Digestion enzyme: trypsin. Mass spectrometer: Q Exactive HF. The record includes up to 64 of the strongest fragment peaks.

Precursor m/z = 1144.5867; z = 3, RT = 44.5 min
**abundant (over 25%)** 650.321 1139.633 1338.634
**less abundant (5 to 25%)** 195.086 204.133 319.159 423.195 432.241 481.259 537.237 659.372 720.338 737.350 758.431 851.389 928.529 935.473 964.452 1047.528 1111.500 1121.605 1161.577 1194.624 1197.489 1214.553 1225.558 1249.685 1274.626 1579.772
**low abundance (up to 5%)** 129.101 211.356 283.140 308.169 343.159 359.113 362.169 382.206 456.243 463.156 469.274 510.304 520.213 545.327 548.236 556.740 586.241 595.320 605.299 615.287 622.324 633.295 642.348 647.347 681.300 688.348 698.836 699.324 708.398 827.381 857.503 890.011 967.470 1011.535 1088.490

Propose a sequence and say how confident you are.
1) GHLDNISNNM(+15.99)LIGAINIDNEKPNAVVNLLN(+0.98)GK, probability 99%

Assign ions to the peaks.
y11 (1139.63), b12 (1338.63), b6 (650.32), b11 (1225.56), b15 (1579.77), y3 (319.16), y6 (659.37), y7 (758.43), b8 (851.39), b5 (537.24), y4 (432.24), b4 (423.20), b2 (195.09), y2 (204.13), b7 (737.35), y9 (928.53), a6 (622.32), b3 (308.17), y5 (545.33), b10 2+ (556.74), y8 (857.50), b6-NH3 (633.30), b5-NH3 (520.21), y6-NH3 (642.35), int(PNAV) (382.21), int(SNNM(+15.99)) (463.16), int(LDN) (343.16), int(PNA) (283.14), int(LDNI) (456.24), y1-H2O (129.10)

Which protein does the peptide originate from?
Aconitate hydratase (PPAR00522_LOCUS18565, A0A7S0YT76, Polytomella parva), residues 256 to 287 (shared; other genes: 1).

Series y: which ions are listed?
y2, y3, y4, y5, y6, y7, y8, y9 and y11.